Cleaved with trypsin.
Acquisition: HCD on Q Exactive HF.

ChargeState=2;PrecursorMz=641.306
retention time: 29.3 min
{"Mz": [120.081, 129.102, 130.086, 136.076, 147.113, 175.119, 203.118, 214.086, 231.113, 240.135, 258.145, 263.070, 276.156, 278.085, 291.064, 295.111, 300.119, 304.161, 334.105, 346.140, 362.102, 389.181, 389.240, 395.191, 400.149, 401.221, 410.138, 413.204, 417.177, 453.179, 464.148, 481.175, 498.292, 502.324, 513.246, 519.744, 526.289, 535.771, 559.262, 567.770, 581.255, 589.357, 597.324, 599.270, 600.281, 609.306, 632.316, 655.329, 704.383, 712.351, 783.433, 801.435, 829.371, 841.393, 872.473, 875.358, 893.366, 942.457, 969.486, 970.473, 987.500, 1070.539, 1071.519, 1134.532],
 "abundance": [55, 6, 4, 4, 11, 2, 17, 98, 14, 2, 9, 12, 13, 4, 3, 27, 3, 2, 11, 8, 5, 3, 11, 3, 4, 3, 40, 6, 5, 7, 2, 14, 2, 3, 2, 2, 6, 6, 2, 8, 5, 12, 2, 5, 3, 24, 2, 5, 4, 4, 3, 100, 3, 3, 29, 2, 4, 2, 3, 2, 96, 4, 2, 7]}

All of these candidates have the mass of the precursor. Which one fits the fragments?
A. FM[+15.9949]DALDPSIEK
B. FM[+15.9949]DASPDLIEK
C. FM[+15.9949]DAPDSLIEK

C (FM[+15.9949]DAPDSLIEK).

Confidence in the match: 0.99
What each peak is:
120.081,immonium F
129.102,y1-H2O
130.086,y1-NH3
147.113,y1
231.113,b2-CH4SO
258.145,y2-H2O
263.070,int(M[+15.9949]D)
276.156,y2
295.111,b2
300.119,int(PDS)
334.105,int(M[+15.9949]DA)
346.140,b3-CH4SO
389.240,y3
401.221,y7++
410.138,b3
413.204,int(PDSL)
417.177,b4-CH4SO
453.179,a4
481.175,b4
502.324,y4
526.289,int(PDSLI)
535.771,y10-CH4SO++
559.262,y10-NH3++
567.770,y10++
589.357,y5
609.306,precursor-CH4SO++
655.329,int(PDSLIE)
704.383,y6
783.433,y7-H2O
801.435,y7
829.371,b8-CH4SO
872.473,y8
875.358,b8-H2O
893.366,b8
942.457,b9-CH4SO
969.486,y9-H2O
970.473,y9-NH3
987.500,y9
1070.539,y10-CH4SO
1134.532,y10